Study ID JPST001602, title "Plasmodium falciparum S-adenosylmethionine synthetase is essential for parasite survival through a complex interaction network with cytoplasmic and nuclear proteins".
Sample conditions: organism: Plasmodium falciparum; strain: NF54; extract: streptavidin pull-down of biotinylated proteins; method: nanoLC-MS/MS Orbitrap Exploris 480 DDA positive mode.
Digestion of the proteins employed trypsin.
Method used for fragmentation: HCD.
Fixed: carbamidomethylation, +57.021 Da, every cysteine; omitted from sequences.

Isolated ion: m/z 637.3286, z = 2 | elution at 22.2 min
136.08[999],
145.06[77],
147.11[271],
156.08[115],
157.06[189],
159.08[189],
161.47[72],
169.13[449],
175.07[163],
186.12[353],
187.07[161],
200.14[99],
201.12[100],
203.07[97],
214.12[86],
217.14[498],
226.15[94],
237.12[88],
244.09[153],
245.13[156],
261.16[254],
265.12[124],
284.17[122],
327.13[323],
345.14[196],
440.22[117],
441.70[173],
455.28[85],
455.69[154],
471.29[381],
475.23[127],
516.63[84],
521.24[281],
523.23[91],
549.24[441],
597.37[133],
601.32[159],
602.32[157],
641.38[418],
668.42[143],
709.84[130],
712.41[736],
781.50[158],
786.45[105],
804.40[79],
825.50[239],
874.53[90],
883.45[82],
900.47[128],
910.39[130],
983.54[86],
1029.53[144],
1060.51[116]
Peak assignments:
a_2: 217.14
y_4: 471.29
y_1: 147.11
y_2: 261.16
b_2: 245.13
y_9: 1029.53
y_8-17: 883.45
Ranking: {"IMENSVEPLNK": "99%"}
Modifications: none
Monoisotopic mass: 1272.6384 Da
Mass error: +3.3 ppm
Intensity explained: 17%
Bonds covered: 4 of 10
Measured neutral mass: 1272.643 Da
Peptide ends: one end was not made by the enzyme
Residues the ladder does not order: I1-M2, E3-E7, P8-L9